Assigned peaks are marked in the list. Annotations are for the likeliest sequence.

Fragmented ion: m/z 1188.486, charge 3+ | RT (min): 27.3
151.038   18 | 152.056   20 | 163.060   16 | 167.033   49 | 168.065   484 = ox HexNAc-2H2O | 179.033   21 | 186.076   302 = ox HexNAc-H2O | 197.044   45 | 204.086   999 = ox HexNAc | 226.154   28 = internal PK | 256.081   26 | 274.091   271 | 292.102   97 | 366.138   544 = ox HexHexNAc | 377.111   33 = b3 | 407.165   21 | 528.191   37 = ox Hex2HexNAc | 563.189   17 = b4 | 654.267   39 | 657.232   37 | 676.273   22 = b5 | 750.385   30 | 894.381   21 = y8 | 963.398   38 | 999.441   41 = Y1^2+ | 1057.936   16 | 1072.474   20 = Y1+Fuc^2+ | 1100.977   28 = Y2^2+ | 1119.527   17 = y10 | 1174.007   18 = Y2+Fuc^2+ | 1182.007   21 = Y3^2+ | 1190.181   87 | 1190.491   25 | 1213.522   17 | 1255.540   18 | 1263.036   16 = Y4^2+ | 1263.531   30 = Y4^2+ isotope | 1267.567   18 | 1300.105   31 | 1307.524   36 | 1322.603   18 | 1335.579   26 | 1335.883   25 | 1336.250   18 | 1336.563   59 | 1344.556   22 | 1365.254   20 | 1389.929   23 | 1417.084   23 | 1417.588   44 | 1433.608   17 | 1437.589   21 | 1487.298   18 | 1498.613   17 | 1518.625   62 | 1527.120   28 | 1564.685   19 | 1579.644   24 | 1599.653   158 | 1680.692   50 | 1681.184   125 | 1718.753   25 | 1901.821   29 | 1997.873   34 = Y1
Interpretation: TC[+57.0215]DWLPKPNMSASC[+57.0215]K with an N-glycan of about 1769 Da, composition not settled [0.90]

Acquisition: Protease: trypsin. Peptide fragmentation: HCD.